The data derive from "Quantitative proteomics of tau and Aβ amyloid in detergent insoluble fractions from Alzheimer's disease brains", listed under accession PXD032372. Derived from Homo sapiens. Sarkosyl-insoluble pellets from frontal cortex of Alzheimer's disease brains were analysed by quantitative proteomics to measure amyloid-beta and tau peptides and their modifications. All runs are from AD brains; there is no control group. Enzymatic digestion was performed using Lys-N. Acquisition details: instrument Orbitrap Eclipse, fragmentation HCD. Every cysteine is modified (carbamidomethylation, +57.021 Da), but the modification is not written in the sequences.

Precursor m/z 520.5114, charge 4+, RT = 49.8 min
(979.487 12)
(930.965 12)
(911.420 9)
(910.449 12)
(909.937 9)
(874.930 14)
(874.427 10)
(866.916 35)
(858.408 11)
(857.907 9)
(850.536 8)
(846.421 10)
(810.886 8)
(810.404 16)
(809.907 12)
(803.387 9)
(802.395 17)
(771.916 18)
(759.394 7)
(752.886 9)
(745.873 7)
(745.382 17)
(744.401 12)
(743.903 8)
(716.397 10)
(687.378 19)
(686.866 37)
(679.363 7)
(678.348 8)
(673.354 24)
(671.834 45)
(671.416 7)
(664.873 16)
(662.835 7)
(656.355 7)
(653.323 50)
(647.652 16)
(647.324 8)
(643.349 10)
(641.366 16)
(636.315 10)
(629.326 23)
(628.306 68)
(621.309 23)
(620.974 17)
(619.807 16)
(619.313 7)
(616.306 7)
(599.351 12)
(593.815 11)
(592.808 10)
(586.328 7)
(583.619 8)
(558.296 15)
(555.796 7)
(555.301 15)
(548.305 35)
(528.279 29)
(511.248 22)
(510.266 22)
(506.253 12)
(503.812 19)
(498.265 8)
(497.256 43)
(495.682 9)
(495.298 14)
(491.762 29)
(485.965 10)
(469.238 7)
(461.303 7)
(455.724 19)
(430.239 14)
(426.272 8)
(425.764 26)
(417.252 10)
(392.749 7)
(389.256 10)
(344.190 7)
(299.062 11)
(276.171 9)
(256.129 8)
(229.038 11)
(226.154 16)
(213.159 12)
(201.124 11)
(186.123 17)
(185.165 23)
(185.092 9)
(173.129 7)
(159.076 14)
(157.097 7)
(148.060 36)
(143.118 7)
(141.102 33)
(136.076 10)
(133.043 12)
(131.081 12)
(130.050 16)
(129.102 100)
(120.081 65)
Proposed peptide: KAKTLEIEACRGM(ox)NEALE (prob. 90%)
Modifications: oxidation on M13 | Elemental formula: C85H147N25O31S2 | Monoisotopic mass: 2078.0136 Da | Error: +1.4 ppm | Bond coverage: 8 of 17 | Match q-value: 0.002
Marked peaks:
m/z 130.050: y1-H2O
m/z 133.043: imm(C(cam))
m/z 148.060: y1
m/z 392.749: b7++
m/z 671.416: b6
m/z 679.363: b12++
m/z 752.886: b13++
m/z 809.907: b14++
m/z 810.404: b14++ isotope
m/z 874.427: b15++
m/z 874.930: b15++ isotope
m/z 909.937: b16++